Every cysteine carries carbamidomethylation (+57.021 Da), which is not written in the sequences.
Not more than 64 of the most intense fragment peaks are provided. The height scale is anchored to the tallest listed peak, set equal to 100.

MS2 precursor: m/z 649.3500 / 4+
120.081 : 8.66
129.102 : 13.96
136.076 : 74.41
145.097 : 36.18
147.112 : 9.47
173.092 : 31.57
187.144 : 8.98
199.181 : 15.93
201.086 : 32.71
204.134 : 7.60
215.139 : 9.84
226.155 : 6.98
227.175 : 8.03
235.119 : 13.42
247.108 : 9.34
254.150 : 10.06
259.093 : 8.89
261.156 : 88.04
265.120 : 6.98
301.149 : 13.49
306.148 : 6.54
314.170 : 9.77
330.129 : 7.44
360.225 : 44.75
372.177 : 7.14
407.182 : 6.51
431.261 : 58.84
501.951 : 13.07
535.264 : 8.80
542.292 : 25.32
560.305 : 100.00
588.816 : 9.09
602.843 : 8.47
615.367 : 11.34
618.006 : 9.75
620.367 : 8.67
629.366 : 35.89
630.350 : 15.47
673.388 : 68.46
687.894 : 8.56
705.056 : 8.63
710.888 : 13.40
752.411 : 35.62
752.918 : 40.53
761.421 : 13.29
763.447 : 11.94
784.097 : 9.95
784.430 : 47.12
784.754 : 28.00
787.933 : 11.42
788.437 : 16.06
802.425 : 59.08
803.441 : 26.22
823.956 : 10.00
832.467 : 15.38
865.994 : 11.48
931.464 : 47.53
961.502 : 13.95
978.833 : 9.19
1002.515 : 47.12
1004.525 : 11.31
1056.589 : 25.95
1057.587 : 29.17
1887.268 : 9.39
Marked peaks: 560.305 = y6 | 261.156 = y3 | 136.076 = immonium Y | 673.388 = y7 | 802.425 = y8 | 431.261 = y5 | 931.464 = y9 | 784.430 = y8-H2O | 1002.515 = y10 | 360.225 = y4 | 752.918 = b14-NH3^2 | 145.097 = a2 | 629.366 = b12^2 | 752.411 = b14-H2O^2 | 201.086 = int(AE) | 173.092 = b2 | 542.292 = y6-H2O | 788.437 = b15-NH3^2 | 199.181 = int(LL-CO) | 832.467 = b16^2 | 129.102 = y1-H2O | 961.502 = b18^2 | 301.149 = b3 | 235.119 = int(PH) | 710.888 = b13^2 | 761.421 = b14^2 | 787.933 = b15-H2O^2 | 823.956 = b16-NH3^2 | 215.139 = int(TI) | 314.170 = int(IEA) | 147.112 = y1 | 247.108 = int(YT-H2O) | 187.144 = int(TI-CO) | 259.093 = int(EE) | 535.264 = b5 | 620.367 = b12-H2O^2 | 227.175 = int(LL) | 204.134 = y2 | 330.129 = int(AEE) | 372.177 = int(EEI) | 265.120 = int(YT) | 226.155 = int(PK)
Leading candidate: TAQPHPKLLGTIYTAAEEIEAVGGK (99%)
Modifications: none
Calculated monoisotopic mass: 2593.3752 Da
Error: -1.6 ppm
Protein's organism: Homo sapiens
Neutral mass: 2593.371 Da

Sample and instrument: The biological source of the sample is Homo sapiens. The digest was prepared with trypsin. The method of fragmentation was HCD.